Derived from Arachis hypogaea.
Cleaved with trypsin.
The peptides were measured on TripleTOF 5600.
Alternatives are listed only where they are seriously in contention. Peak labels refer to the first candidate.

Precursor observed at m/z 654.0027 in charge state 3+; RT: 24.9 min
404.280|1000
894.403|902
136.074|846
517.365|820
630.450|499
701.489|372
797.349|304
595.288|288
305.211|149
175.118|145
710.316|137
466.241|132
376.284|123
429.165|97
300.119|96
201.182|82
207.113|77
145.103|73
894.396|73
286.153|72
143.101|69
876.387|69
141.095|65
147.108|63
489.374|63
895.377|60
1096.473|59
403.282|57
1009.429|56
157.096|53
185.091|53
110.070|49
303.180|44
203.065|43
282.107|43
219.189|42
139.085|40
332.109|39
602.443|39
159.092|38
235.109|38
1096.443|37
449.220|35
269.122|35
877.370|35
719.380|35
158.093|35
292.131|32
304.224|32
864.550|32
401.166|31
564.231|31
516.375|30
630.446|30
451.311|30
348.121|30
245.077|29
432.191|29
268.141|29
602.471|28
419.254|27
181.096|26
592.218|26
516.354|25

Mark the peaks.
404.280  b1
136.074  immonium Y
517.365  b2
630.450  b3
701.489  b4
797.349  y6
595.288  y4
305.211  intact tag
175.118  y1
710.316  y5
466.241  y3
376.284  a1
429.165  int(PSDE)
300.119  int(SDP)
207.113  int(AY-CO)
894.396  y7
286.153  y2-NH3
876.387  y7-H2O
489.374  a2
1009.429  y8
157.096  int(PS-CO)
185.091  int(PS)
303.180  y2
203.065  int(SD)
282.107  int(SDP-H2O)
332.109  int(SDE)
602.443  a3
235.109  int(AY)
1096.443  y9
449.220  y3-NH3
877.370  y7-NH3
158.093  y1-NH3
292.131  int(YQ)
864.550  b5
245.077  int(DE)

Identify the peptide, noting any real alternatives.
(itraq8)-VILAYSDPSDEYQR
Assignment confidence: high

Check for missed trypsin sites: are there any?
Zero.

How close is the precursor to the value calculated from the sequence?
Error in ppm: -1.5 (calculated m/z 654.0037).

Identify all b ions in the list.
b1, b2, b3, b4 and b5.

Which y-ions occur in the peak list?
y1, y2, y3, y4, y5, y6, y7, y8 and y9.